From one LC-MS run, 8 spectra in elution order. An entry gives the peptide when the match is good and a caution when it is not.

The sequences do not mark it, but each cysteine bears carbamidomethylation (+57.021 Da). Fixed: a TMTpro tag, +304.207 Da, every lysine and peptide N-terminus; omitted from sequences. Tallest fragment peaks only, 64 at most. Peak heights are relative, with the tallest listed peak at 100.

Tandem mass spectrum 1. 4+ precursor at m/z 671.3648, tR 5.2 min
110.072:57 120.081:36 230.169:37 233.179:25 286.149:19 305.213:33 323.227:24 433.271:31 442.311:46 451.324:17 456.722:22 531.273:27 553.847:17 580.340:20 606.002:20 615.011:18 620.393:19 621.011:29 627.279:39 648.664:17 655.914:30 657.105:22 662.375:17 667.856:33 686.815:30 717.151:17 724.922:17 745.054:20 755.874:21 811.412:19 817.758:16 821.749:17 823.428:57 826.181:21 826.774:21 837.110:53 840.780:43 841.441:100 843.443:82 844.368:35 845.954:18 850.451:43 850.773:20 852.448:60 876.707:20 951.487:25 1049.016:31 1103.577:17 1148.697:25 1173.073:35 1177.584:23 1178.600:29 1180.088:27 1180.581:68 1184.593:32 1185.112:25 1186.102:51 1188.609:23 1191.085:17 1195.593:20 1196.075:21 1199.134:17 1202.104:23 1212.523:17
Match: QFQDAGHFDAENIKK plus a sodium ion in place of a proton (+21.982 Da), site not determined (90%)
Precursor neutral mass: 2681.430 Da
Marked peaks:
y(1)	451.324
y(2) 2+	442.311
y(5) 2+	620.393
y(6) 2+	655.914
b(1)	433.271
b(2)	580.340
b(4)	823.428
b(6)	951.487
b(9) 2+	686.815
immonium H	110.072
immonium F	120.081
whole tag	305.213

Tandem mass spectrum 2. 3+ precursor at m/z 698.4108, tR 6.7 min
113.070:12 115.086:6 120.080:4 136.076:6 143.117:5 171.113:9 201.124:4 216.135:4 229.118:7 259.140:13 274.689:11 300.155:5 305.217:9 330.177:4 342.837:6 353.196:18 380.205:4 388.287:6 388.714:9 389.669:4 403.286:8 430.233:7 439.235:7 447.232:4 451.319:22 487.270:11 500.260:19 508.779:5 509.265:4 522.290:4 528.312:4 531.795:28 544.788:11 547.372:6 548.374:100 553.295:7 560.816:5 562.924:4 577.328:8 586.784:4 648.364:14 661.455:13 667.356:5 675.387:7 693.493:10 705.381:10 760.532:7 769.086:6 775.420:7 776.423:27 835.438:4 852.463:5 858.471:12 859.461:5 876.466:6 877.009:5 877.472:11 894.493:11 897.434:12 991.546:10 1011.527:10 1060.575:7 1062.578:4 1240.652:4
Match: ANSAGATRAVEVLPK picked at isotope +1 (90%)
Formula: C79[13C]14H160N22[15N]4O27
Precursor neutral mass: 2092.211 Da (M+1 peak)
Residues the ladder does not order: A1-S3, R8-E11
Marked peaks:
y(1)	451.319
y(2)	548.374
y(2) 2+	274.689
y(3)	661.455
y(4)	760.532
b(3)	577.328
b(4)	648.364
b(5)	705.381
b(6)	776.423
b(7)	877.472
b(7)-H2O	859.461
b(8)-NH3 2+	508.779
int AVE	300.155
whole tag	305.217

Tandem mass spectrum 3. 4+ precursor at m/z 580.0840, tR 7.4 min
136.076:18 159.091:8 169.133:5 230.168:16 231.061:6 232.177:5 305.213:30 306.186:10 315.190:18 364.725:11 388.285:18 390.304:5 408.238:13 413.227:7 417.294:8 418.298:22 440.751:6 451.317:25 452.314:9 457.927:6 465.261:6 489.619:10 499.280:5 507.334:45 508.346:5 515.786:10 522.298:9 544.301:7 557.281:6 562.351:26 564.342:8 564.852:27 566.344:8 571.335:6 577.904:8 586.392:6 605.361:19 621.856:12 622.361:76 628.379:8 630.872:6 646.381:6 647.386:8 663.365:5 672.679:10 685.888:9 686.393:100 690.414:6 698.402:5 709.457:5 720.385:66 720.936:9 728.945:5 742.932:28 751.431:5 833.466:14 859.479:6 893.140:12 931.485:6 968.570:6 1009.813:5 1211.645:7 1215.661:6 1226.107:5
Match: LYKDDQLLDD[Dehydrated]GK (85%); else something else (15%)
Formula: C86[13C]21H172N18[15N]6O31
Precursor neutral mass: 2316.307 Da
Residues the ladder does not order: Y2-K3
Marked peaks:
y(1)	451.317
y(2)	508.346
y(3)	605.361
y(4)	720.385
y(5)	833.466
b(1)	418.298
b(3) 2+	507.334
b(4) 2+	564.852
b(5) 2+	622.361
b(6) 2+	686.393
b(7) 2+	742.932
y(5)-H2O 2+	408.238
y(6)-NH3 2+	465.261
a(1)	390.304
int DD	231.061
int KDD	663.365
immonium Y	136.076
whole tag	305.213

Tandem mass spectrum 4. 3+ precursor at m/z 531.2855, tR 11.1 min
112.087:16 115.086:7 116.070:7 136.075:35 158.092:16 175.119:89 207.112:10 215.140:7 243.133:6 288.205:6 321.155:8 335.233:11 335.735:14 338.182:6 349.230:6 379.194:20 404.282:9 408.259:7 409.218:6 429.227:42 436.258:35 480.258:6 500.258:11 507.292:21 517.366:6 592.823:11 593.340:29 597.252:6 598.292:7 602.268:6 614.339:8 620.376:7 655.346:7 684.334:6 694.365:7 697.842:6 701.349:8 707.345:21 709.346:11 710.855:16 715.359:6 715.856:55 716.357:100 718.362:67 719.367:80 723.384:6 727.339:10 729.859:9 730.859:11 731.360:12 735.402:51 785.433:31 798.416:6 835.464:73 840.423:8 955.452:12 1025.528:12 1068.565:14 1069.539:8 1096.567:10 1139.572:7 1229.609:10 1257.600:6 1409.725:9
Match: MALDIEIAAYR plus a sodium ion in place of a proton (+21.982 Da), site not determined (90%)
Precursor neutral mass: 1590.835 Da
Marked peaks:
y(1)	175.119
y(2)	338.182
y(3)	409.218
y(4)	480.258
y(5)	593.340
y(7) 2+	429.227
b(1)	436.258
b(2)	507.292
b(3)	620.376
b(4)	735.402
y(1)-NH3	158.092
y(2)-NH3	321.155
y(6)-NH3	727.339
y(7)-NH3	840.423
y(8)-NH3	955.452
y(10)-NH3	1139.572
a(1)	408.259
immonium R-NH3	112.087
immonium Y	136.075

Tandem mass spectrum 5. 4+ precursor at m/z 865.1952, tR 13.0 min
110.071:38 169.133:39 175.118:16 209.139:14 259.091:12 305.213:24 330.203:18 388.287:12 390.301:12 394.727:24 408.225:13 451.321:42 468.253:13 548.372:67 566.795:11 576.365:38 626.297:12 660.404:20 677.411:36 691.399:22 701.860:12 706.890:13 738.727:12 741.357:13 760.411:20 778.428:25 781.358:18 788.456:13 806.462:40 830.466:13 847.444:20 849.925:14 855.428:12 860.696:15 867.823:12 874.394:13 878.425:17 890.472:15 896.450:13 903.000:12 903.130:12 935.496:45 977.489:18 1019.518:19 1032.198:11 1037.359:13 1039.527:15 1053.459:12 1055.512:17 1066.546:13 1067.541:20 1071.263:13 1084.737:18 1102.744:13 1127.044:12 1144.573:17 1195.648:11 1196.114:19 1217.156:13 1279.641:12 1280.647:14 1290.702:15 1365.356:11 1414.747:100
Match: TGITEEMPVGTAWEHVPGLQACQLALSTR picked at isotope +1 (90%)
Formula: C144[13C]7H243N39[15N]2O47S2
Precursor neutral mass: 3456.752 Da (M+1 peak)
Residues the ladder does not order: T1-I3, P8-W13, E14-V16, P17-Q20, A21-C22, L24-T28
Marked peaks:
y(1)	175.118
y(6)	660.404
y(7)	788.456
y(9)	1019.518
y(13)	1414.747
y(16) 2+	890.472
y(22) 2+	1196.114
b(3)	576.365
b(4)	677.411
b(5)	806.462
b(6)	935.496
b(7)	1066.546
a(3)	548.372
precursor-NH3 4+	860.696
immonium H	110.071
whole tag	305.213
b(7) M+1	1067.541

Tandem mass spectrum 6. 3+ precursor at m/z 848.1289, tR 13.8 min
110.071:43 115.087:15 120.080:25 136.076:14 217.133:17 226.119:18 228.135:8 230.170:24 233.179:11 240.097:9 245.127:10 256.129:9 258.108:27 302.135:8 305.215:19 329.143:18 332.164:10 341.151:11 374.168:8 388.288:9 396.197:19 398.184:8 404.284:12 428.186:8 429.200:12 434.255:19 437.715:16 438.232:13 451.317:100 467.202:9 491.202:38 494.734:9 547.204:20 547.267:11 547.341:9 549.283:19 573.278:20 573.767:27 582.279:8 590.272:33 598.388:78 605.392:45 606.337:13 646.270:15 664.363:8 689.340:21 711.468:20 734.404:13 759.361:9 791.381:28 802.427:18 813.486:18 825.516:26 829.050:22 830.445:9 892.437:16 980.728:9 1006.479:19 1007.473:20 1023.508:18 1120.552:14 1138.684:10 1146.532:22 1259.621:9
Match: EDNQTNR[Deamidated]LQEALNLFK (85%); else EDNQTN[Deamidated]RLQEALNLFK (10%)
The doubt is over which residue is modified.
Formula: C98[13C]14H182N26[15N]4O36
Precursor neutral mass: 2541.365 Da
Residues the ladder does not order: N3-Q4, L8-Q9, E10-L12
Marked peaks, taking the likeliest candidate:
y(1)	451.317
y(2)	598.388
y(3)	711.468
y(4)	825.516
y(7)	1138.684
b(1)	434.255
b(2)	549.283
b(4)	791.381
b(5)	892.437
b(6)	1006.479
b(7) 2+	582.279
b(7)-NH3	1146.532
b(7)-H2O 2+	573.278
b(7)-NH3 2+	573.767
b(8)-NH3	1259.621
int QEA	329.143
immonium F	120.080
whole tag	305.215

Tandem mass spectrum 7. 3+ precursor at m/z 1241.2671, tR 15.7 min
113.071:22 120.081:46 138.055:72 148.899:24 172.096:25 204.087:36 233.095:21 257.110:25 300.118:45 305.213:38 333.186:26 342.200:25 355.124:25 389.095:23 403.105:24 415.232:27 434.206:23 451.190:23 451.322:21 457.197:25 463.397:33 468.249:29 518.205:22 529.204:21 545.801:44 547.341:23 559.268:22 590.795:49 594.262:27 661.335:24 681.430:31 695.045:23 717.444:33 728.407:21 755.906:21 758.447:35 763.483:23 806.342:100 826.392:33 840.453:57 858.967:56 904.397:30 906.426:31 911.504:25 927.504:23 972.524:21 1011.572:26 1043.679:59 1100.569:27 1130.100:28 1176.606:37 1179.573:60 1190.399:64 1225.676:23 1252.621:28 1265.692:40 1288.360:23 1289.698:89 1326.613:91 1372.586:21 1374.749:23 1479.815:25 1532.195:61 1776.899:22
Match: LELGSDQEIPSDWYPFATVQFSVPDTCASR picked at isotope +2 (60%); else something else (40%)
Precursor neutral mass: 3720.779 Da (M+2 peak)
Marked peaks:
y(3)	333.186
y(5)	594.262
y(7)	806.342
b(2)	547.341
b(4)	717.444
b(8)	1176.606
b(9)	1289.698
immonium F	120.081
whole tag	305.213

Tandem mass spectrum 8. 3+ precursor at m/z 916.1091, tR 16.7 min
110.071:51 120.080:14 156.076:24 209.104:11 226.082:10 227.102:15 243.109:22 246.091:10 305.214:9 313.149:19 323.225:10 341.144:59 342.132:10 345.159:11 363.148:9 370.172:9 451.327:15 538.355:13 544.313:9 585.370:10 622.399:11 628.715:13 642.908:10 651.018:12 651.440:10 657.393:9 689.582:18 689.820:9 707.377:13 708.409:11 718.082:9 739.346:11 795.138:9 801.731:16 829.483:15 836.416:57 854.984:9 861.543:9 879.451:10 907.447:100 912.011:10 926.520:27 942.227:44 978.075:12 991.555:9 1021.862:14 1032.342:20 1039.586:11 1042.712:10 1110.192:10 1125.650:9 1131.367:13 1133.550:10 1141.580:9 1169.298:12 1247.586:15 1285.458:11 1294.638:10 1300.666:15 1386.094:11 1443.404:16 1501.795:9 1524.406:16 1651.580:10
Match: ICEEAPENMVQLLGELMNQSH (90%)
Formula: C109[13C]7H189N29[15N]2O39S3
Precursor neutral mass: 2745.305 Da
Cleavage: one end was not made by the enzyme
Residues the ladder does not order: I1-E3, P6-E7, M9-Q11, L12-Q19
Marked peaks:
y(1)	156.076
y(2)	243.109
y(10)	1141.580
b(3)	707.377
b(4)	836.416
b(5)	907.447
b(7)	1133.550
b(8)	1247.586
int PEN	341.144
int NMV	345.159
immonium H	110.071
whole tag	305.214

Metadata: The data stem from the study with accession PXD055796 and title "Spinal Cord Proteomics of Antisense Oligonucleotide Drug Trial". The sample was taken from Homo sapiens. Sample details: run type: fraction series; material: spinal cord tissue; extract: high-pH reversed-phase peptide fraction; fraction: 86. Cleavage enzyme: trypsin. Mass spectrometer Orbitrap Astral, fragmentation HCD.